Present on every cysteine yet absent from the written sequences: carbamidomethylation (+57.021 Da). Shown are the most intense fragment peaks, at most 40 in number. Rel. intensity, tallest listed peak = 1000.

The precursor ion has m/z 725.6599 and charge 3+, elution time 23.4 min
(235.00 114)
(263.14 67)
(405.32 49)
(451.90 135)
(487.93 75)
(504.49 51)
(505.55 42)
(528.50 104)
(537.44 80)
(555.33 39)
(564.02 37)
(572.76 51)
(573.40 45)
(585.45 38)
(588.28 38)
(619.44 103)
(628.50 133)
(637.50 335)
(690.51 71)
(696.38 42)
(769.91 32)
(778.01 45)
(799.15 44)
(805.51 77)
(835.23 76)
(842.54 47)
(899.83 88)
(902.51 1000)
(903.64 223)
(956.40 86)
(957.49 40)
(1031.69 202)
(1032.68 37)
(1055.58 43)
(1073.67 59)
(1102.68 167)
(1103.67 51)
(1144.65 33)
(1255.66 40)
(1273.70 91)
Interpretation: EHGHGVEGGNVAEPDADVTER
Posterior probability: 0.90
PTMs: none; Elemental formula: C88H135N29O36; Calculated monoisotopic mass: 2173.9625 Da; Intensity explained: 80%; Bonds covered: 9 of 20; Taxon: Ovis aries; Order not fixed by the main ion series: E1-N10, T19-R21
Interpreted peaks:
| m/z | ion |
|---|---|
| 902.51 | y8 |
| 637.50 | b13++ |
| 903.64 | y8 13C |
| 1031.69 | y9 |
| 1102.68 | y10 |
| 451.90 | y8++ |
| 628.50 | b13-H2O++ |
| 528.50 | b11-H2O++ |
| 619.44 | y5 |
| 1273.70 | b13 |
| 537.44 | b11++ |
| 805.51 | y7 |
| 487.93 | b10++ |
| 690.51 | y6 |
| 1073.67 | b11 |
| 504.49 | y4 |
| 1103.67 | y10 13C |
| 572.76 | b12++ |
| 405.32 | y3 |
| 842.54 | b9-H2O |
| 1055.58 | b11-H2O |
| 1255.66 | b13-H2O |
| 1032.68 | y9 13C |
| 564.02 | b12-H2O++ |
| 1144.65 | b12 |

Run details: Sampled organism(s): Ovis aries. Experimental condition: strain: Ile-de-France; material: granulosa cells from preovulatory follicles; fraction: gel band 2. Proteins were proteolysed with trypsin. Which instrument? LTQ Orbitrap Velos. Fragment tolerance: 0.5 m/z.